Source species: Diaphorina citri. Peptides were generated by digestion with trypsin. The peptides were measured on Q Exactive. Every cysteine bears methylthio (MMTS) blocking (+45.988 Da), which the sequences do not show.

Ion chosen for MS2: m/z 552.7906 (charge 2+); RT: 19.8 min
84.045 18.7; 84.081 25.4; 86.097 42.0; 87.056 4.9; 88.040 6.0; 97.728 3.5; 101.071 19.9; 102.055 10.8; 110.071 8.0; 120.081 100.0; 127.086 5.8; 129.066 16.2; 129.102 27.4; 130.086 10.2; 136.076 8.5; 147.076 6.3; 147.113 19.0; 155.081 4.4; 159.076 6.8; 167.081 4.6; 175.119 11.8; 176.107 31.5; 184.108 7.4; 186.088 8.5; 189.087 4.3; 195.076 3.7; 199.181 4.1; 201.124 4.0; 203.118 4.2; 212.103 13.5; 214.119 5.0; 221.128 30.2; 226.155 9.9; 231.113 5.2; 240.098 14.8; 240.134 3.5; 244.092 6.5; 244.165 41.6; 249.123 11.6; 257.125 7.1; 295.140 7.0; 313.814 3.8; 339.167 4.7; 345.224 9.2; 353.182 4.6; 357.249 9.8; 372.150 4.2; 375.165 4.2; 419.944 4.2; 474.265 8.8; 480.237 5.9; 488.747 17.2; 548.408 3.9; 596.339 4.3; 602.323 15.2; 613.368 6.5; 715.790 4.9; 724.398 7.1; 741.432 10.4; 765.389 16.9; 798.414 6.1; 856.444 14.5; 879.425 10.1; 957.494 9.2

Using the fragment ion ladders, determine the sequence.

The precursor is at m/z 552.7906, its charge is 2+, and its neutral mass is 1103.567 Da.

The y ladder begins at 19.018 (water plus a proton) and is read from the C-terminus:
y1 147.113: +128.095 = K
y2 244.165: +97.052 = P
y3 357.249: +113.084 = L/I
y5 613.368: +256.119 = tentatively Q + Q
y6 741.432: +128.064 = Q
y7 856.444: +115.012 = D
y8 957.494: +101.050 = T
Delta (MH+ - last y): 147.08 = F

Result: FTDQ<gap 256.119>LPK, incomplete where a mass is shown. Read L as L or I.

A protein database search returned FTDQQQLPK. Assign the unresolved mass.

256.119: QQ, 256.117 by calculation
Calculated mass 1103.561 Da; observed 1103.567 Da.

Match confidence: 99%
Matched peaks: Imm-Q-NH3 at 84.045, Imm-K-NH3 at 84.081, Imm-L/I at 86.097, Imm-D at 88.040, Imm-Q at 101.071, Imm-F at 120.081, y1-H2O at 129.102, y1-NH3 at 130.086, y1 at 147.113, a2 at 221.128, y2-H2O at 226.155, b2-H2O at 231.113, int(DQ) at 244.092, y2 at 244.165, b2 at 249.123, int(QQ) at 257.125, y3 at 357.249, int(DQQ) at 372.150, y5-NH3 at 596.339, y5 at 613.368, y6-NH3 at 724.398, y6 at 741.432, y7 at 856.444, y8 at 957.494